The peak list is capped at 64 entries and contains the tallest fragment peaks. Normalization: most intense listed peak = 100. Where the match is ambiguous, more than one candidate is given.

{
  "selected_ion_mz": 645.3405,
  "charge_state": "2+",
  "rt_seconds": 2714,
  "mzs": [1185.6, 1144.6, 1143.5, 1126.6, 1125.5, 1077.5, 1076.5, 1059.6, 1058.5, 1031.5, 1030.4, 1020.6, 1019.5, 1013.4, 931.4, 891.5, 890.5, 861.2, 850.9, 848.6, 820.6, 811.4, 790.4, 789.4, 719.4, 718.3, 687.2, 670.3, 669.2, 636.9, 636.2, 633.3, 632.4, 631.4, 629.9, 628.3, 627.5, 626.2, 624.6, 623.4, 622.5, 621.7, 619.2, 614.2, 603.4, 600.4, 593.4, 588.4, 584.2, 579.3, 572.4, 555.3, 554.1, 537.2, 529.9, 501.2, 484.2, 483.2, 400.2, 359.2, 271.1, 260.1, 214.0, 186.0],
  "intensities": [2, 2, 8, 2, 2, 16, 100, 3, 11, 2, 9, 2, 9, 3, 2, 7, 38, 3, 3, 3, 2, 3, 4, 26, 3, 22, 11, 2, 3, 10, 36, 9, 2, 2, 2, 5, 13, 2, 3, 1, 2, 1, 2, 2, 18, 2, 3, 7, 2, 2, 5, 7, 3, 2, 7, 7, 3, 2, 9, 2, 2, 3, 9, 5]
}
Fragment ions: {"186.0": "a2", "214.0": "b2", "260.1": "y2", "271.1": "b3", "359.2": "y3", "400.2": "b4", "483.2": "b5-H2O", "484.2": "b5-NH3", "501.2": "b5", "555.3": "b6-NH3", "572.4": "b6", "588.4": "y11(2+)", "603.4": "y5", "636.2": "parent-H2O(2+)", "669.2": "b7-H2O", "687.2": "b7", "718.3": "y6", "719.4": "y6 isotope", "789.4": "y7", "790.4": "y7 isotope", "890.5": "y8", "891.5": "y8 isotope", "1013.4": "b10-NH3", "1019.5": "y9", "1020.6": "y9 isotope", "1030.4": "b10", "1031.5": "b10 isotope", "1058.5": "y10-H2O", "1059.6": "y10-H2O isotope", "1076.5": "y10", "1077.5": "y10 isotope", "1125.5": "b11-H2O", "1143.5": "b11", "1144.6": "b11 isotope"}
Matches:
1. NVGETADPFVIK, high
Elemental formula: C58H92N14O19; Calculated monoisotopic mass: 1288.6663 Da; Precursor error: +0.1 ppm; Matched intensity: 80%; Backbone bonds with an ion: 10 of 11; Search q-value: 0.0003; Measured neutral mass: 1288.666 Da; Residues whose order the peaks leave open: P8-F9

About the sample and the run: Experimental condition: run type: fraction series; organism: Methanosaeta and Candidatus Velamenicoccus archaeovorus (enrichment culture); material: cells; medium: methanogenic medium with limonene as carbon source; fraction: gel slice 02. Digestion enzyme: trypsin. Spectra were acquired by CID fragmentation; the instrument was LTQ Orbitrap Velos. Fragment masses are of low resolution, good to about 0.5 m/z.